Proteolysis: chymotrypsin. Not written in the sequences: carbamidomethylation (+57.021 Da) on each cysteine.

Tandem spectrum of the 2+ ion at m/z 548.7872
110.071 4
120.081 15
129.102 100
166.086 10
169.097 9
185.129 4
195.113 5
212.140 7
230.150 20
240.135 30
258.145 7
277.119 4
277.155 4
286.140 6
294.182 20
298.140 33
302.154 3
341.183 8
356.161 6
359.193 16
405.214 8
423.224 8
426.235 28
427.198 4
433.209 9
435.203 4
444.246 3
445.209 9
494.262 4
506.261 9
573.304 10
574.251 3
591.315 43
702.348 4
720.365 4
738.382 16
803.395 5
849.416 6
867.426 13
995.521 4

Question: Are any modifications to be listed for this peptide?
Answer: No, none to report.

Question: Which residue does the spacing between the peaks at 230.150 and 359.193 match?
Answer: The residue mass of glutamate (E) is 129.043, which matches the gap of 129.043.

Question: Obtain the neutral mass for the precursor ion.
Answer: 1095.560 Da = 2 × (m/z − 1.00728).

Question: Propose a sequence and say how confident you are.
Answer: TKEFPAEKF (99%)

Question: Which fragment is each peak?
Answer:
ion	m/z
y1+	166.086
y2+	294.182
y3+	423.224
y4+	494.262
y5+	591.315
y6+	738.382
y7+	867.426
y8+	995.521
b2+	230.150
b3+	359.193
b4+	506.261
b7+	803.395
y2-NH3+	277.155
y3-H2O+	405.214
y5-H2O+	573.304
y6-H2O+	720.365
y7-H2O+	849.416
b2-H2O+	212.140
b3-H2O+	341.183
internal-PA	169.097
internal-KE-H2O	240.135
internal-KE	258.145
internal-EF	277.119
internal-PAE	298.140
internal-PAEK	426.235
internal-EFPA	445.209
immonium F	120.081

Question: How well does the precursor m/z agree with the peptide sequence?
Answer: With a calculated m/z of 548.7873, the error comes to -0.2 ppm.

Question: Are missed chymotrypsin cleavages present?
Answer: Count: 0.

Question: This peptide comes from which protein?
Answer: Short/branched chain specific acyl-CoA dehydrogenase, mitochondrial (acdh-1, H2KZG6), residues 386 to 394.

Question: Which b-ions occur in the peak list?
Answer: b2, b3, b4 and b7.